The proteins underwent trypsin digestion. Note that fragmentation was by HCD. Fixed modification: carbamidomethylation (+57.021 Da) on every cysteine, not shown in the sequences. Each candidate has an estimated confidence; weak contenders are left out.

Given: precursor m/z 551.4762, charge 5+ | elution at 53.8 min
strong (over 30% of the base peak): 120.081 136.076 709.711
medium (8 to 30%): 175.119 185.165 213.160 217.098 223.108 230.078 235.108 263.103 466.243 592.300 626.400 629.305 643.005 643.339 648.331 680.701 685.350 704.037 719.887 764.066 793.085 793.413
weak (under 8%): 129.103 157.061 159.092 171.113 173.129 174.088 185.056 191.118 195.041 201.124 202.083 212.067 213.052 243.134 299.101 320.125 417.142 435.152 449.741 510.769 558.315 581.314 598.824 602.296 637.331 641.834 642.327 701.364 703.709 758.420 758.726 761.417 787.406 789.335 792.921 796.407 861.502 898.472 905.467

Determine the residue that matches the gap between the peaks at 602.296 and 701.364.
gap=99.068; residue=valine (V); residue mass=99.068

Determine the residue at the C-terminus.
Arginine, i.e. R.

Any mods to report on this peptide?
No, nothing to report.

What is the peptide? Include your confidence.
FDNSYSLWRSKSVYYRVYYTR 99%

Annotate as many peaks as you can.
120.081 immonium F
709.711 y16^3
136.076 immonium Y
643.339 y14^3 isotope
764.066 y17^3
685.350 y10^2
643.005 y14^3
592.300 y8^2
175.119 y1
680.701 y15^3
235.108 a2
263.103 b2
230.078 DN internal
558.315 WRSK internal
701.364 y5
173.129 SL-28 internal
202.083 NS internal
510.769 y7^2
602.296 y4
792.921 y12^2
159.092 immonium W
641.834 y9^2
174.088 NS-28 internal
201.124 SL internal

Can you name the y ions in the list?
y1, y4, y5, y7, y8, y9, y10, y12, y14, y15, y16 and y17.

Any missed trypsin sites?
The peptide has 3, after R9, K11 and R16.

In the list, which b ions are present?
b2.